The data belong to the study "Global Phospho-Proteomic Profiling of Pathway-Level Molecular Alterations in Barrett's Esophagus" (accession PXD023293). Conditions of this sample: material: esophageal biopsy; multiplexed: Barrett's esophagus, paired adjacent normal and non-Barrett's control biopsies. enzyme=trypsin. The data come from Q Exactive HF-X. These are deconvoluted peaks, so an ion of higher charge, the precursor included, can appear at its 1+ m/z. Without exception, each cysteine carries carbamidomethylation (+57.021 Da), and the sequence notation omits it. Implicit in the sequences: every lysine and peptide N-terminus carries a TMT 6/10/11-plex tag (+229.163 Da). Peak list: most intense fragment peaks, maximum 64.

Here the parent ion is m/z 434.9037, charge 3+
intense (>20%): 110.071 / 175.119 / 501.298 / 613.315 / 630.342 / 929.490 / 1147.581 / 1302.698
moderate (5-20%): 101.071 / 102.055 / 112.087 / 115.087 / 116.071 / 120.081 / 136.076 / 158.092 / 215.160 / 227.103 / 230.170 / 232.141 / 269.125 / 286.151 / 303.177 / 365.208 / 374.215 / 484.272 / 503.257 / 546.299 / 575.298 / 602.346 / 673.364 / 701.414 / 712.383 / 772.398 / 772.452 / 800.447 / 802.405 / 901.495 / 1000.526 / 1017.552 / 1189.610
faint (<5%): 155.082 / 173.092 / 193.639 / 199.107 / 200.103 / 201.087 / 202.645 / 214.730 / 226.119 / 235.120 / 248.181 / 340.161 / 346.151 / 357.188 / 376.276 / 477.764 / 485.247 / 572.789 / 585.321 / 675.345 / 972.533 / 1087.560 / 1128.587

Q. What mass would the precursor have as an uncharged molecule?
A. The expression (m/z − 1.00728) × 3 evaluates to 1301.689 Da.

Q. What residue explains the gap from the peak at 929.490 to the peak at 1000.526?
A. The difference is 71.036, which corresponds to alanine (A), residue mass 71.037.

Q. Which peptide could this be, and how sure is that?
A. RDEVAEAQR
Reliability: firm, 99%

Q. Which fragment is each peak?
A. {"imm(Q)": 101.071, "imm(E)": 102.055, "imm(R-17)": 112.087, "y1-17": 158.092, "int. AE-28": 173.092, "y1": 175.119, "b1(2+)": 193.639, "int. AQ": 200.103, "int. AE": 201.087, "tag ion": 230.170, "y2-17": 286.151, "y2": 303.177, "y3-17": 357.188, "b4(2+)": 365.208, "y3": 374.215, "b2-17": 484.272, "y4-18": 485.247, "b2": 501.298, "y4": 503.257, "a3": 602.346, "b3-17": 613.315, "b3": 630.342, "y6": 673.364, "b4-17": 712.383, "a5": 772.452, "b5": 800.447, "y7": 802.405, "a6": 901.495, "b6": 929.490, "a7": 972.533, "b7": 1000.526, "b8": 1128.587, "precursor": 1302.698}

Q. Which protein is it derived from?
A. E3 ubiquitin-protein ligase RNF10 (RNF10, Q8N5U6), residues 116 to 124.